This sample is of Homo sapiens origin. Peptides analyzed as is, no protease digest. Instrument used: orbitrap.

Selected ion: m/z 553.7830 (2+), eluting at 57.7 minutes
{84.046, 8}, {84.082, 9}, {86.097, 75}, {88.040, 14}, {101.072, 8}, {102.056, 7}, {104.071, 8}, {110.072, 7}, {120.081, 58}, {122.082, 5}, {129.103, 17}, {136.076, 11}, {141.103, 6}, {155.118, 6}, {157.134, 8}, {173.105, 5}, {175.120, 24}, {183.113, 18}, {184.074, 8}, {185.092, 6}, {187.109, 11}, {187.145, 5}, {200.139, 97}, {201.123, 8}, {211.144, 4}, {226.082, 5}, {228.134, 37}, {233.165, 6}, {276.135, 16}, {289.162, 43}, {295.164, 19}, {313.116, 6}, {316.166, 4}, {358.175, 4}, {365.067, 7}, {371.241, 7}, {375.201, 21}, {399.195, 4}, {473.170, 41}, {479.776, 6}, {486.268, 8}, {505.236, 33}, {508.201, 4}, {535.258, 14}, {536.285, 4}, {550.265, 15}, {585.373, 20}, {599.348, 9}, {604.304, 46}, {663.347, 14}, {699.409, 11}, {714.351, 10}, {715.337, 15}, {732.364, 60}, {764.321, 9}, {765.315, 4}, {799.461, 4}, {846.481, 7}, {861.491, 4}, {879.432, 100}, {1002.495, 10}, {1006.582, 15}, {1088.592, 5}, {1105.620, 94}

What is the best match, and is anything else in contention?
- NLFQVTDNR (prob. 99%)

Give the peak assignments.
175.120 y1
289.162 y2
505.236 y4
604.304 y5
732.364 y6
879.432 y7
228.134 b2
375.201 b3
714.351 y6-H2O
715.337 y6-NH3
358.175 b3-NH3
200.139 a2
183.113 int(VT-H2O)
201.123 int(VT)
276.135 int(FQ)
84.046 immonium Q-NH3
86.097 immonium L/I
88.040 immonium D
101.072 immonium Q
120.081 immonium F

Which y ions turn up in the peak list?
y1, y2, y4, y5, y6 and y7.

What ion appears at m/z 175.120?
Peak m/z 175.120 -> y1: the last residue (R), charge 1+.